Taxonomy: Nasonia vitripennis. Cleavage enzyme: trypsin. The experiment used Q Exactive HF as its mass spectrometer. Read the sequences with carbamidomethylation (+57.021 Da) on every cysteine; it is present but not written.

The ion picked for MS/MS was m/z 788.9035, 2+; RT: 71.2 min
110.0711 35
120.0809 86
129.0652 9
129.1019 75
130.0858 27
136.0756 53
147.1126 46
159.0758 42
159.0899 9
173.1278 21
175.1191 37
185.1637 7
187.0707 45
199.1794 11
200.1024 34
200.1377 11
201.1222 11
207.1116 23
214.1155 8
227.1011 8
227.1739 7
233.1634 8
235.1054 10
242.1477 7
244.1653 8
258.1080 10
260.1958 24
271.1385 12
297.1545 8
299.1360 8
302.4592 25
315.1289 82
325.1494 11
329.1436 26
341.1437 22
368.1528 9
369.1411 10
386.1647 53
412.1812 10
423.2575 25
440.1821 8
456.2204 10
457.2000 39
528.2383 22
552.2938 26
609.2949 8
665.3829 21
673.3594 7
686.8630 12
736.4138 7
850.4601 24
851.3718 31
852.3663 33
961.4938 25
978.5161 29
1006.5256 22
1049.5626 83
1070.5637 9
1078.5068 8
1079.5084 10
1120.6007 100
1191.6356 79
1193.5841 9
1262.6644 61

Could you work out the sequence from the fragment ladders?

Precursor at m/z 788.9035 and 2+, hence neutral mass 1575.792 Da.

y ions: C-terminus first, starting mass water plus a proton (19.018):
y1 147.1126: +128.0948 = K
y2 260.1958: +113.0832 = L/I
y3 423.2575: +163.0617 = Y
y4 552.2938: +129.0363 = E
y5 665.3829: +113.0891 = L/I
y6 736.4138: +71.0309 = A
y7 850.4601: +114.0463 = N
y8 978.5161: +128.0560 = Q
y9 1049.5626: +71.0465 = A
y10 1120.6007: +71.0381 = A
y11 1191.6356: +71.0349 = A
y12 1262.6644: +71.0288 = A
Beyond the last y ion, up to the whole peptide (MH+): 314.14 = possibly Q + W (order not shown)

b ladder as read from the N-terminus, with a proton (1.007) as the base:
b 187.0707: +186.0634 = possibly W, or A + D, or E + G (order not shown)
b 315.1289: +128.0582 = Q
b 386.1647: +71.0358 = A
b 457.2000: +71.0353 = A
b 528.2383: +71.0383 = A

Result: [186.0634 Da]QAAAAQNALEYLK, incomplete where a mass is shown. Read L as L or I.

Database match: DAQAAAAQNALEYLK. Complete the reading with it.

186.0634 Da is DA, whose residues add up to 186.064.
Its calculated mass is 1575.789 Da, and the precursor gives 1575.792.

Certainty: near certain, 99%
Interpreted peaks: 1120.60: y10, 1049.56: y9, 315.13: b3, 1191.64: y11, 129.10: y1-H2O, 1262.66: y12, 136.08: Y immonium, 386.16: b4, 147.11: y1, 187.07: b2, 159.08: a2, 457.20: b5, 200.10: internal AQ, 978.52: y8, 130.09: y1-NH3, 552.29: y4, 961.49: y8-NH3, 423.26: y3, 850.46: y7, 260.20: y2, 528.24: b6, 665.38: y5, 686.86: y13-H2O++, 271.14: internal AQA, 369.14: b4-NH3, 368.15: b4-H2O, 214.12: internal AAA, 440.18: b5-NH3, 736.41: y6